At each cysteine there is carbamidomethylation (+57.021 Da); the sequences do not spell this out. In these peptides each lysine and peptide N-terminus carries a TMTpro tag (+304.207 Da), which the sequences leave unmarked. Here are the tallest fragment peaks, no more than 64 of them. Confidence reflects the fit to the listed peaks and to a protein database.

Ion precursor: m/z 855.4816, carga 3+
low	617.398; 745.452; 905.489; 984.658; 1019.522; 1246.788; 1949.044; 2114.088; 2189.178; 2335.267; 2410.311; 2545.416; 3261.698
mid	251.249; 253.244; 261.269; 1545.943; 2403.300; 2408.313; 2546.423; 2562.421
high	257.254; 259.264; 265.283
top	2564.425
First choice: AGALQCNPSDVYTKK
How sure: good
Modifications: only the fixed ones
Cleavages seen: 8 of 14
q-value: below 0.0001
Measured neutral mass: 2563.423 Da
Marked peaks: 2564.425 [prec+], 1545.943 [y(8)+], 1246.788 [y(5)+], 1019.522 [b(7)+], 2114.088 [b(14)+], 745.452 [b(5)+], 617.398 [b(4)+], 984.658 [y(3)+], 905.489 [b(6)+], 2189.178 [y(14)+]

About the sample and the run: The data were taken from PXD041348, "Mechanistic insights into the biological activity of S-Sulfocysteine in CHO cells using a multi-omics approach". The sample comes from Cricetulus griseus. Sample conditions: run type: fraction series; strain: CHO-K1 GS; material: cells; extract: tryptic peptides, high pH reversed-phase fraction; fraction: fraction 4. The peptides result from digestion with trypsin. The instrument was timsTOF Pro.